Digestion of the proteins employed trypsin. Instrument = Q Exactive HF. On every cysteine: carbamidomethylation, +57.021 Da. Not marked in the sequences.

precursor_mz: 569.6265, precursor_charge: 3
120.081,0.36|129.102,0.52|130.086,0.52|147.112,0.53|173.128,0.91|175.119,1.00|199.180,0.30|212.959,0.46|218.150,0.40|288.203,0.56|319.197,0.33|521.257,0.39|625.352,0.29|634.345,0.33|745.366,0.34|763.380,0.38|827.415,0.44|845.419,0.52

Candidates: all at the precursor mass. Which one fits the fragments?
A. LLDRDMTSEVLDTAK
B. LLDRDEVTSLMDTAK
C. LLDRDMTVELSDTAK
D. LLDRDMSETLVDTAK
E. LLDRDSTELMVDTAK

C, which is LLDRDMTVELSDTAK.

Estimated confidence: confident, 99%
Fragment matches:
147.112  y1
845.419  b7
129.102  y1-H2O
130.086  y1-NH3
827.415  b7-H2O
218.150  y2
521.257  y5
763.380  y7
745.366  b13++
634.345  y6
319.197  y3
199.180  a2